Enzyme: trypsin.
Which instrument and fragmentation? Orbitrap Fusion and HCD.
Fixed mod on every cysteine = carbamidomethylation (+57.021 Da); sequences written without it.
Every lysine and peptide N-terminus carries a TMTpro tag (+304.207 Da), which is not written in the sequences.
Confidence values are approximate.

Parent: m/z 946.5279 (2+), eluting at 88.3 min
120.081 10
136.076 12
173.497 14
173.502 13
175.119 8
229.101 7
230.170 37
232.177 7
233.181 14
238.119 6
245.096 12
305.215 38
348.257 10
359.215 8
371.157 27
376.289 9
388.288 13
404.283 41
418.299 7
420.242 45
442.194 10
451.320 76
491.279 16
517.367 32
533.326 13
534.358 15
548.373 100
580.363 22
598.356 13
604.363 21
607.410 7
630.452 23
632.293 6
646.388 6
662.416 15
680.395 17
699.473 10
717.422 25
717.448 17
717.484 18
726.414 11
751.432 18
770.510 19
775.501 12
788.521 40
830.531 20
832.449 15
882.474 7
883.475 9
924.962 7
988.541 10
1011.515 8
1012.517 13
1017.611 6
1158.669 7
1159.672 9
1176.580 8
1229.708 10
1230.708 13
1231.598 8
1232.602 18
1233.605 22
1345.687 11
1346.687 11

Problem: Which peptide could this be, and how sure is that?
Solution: DIFAMEYGIPK
Certainty: 0.99

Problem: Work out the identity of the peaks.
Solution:
120.081 → imm. F
136.076 → imm. Y
305.215 → tag ion
420.242 → b1
451.320 → y1
533.326 → b2
548.373 → y2
680.395 → b3
751.432 → b4
882.474 → b5
1011.515 → b6
1231.598 → b8

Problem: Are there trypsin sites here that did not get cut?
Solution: No, none.

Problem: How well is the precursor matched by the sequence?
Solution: Referenced to the computed m/z of 946.5278, the error is +0.1 ppm.

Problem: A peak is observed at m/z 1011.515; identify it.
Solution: The ion at m/z 1011.515 is b6, corresponding to the first 6 residues (DIFAME), charge 1+.

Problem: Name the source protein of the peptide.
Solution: SID1 transmembrane family member 1 (Sidt1, Q6Q3F5), residues 529 to 539 (other genes whose proteins hold it: 1).